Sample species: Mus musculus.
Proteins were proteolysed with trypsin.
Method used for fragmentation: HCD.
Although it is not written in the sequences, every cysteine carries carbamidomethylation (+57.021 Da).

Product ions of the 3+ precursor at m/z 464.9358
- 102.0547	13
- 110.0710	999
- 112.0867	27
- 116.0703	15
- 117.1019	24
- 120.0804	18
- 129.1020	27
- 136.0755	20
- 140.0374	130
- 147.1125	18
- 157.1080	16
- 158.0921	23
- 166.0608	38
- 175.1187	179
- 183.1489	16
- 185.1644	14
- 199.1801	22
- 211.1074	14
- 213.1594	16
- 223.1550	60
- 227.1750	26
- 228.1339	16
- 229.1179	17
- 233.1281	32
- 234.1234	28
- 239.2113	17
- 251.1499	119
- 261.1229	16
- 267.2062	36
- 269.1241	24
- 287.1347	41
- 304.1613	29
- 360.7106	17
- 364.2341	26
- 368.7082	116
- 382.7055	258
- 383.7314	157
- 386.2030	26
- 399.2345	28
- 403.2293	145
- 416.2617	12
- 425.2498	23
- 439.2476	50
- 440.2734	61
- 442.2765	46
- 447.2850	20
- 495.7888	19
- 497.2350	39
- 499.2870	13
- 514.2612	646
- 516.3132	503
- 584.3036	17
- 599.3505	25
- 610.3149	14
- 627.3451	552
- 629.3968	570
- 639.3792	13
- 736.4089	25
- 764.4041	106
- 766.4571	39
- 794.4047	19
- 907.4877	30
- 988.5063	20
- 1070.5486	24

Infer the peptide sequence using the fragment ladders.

The 3+ precursor at m/z 464.9358 corresponds to a neutral mass of 1391.786 Da.

y ladder, starting at 19.018 for water plus a proton, read from the C-terminus:
y1 175.1187: +156.1009 = R
y2 304.1613: +129.0426 = E
y3 403.2293: +99.0680 = V
y4 516.3132: +113.0839 = L/I
y5 629.3968: +113.0836 = L/I
y6 766.4571: +137.0603 = H
Step from the last y ion to MH+: 626.34 = residues left unassigned

b series, reading in from the N-terminus, initial value a proton (1.007):
b? 399.2345: +398.2272 = residues left unassigned
b? 514.2612: +115.0267 = D
b? 627.3451: +113.0839 = L/I
b? 764.4041: +137.0590 = H

Reading, N- to C-terminus: [398.2272]DLHLLVER (unresolved stretches are given as masses). Leu and Ile weigh the same, so both are written L.

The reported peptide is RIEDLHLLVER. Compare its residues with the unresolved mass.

RIE weighs 398.228, for the gap of 398.2272.
Whole peptide: calculated 1391.788 Da, measured 1391.786.

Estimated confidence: very high, 99%
Identified fragments: immonium E (102.05), immonium H (110.07), immonium R-NH3 (112.09), y1-H2O (157.11), y1-NH3 (158.09), y1 (175.12), internal-LV-CO (185.16), internal-LL-CO (199.18), internal-LV (213.16), internal-LH-CO (223.16), internal-LL (227.18), internal-DL (229.12), internal-LH (251.15), y2-NH3 (287.13), y2 (304.16), internal-LHL (364.23), b6++ (382.71), y6++ (383.73), y3-NH3 (386.20), b3 (399.23), y3 (403.23), b7++ (439.25), y7++ (440.27), b8++ (495.79), b4-NH3 (497.24), y4-NH3 (499.29), b4 (514.26), y4 (516.31), a5 (599.35), b5-NH3 (610.31), b5 (627.35), y5 (629.40), a6 (736.41), b6 (764.40), y6 (766.46)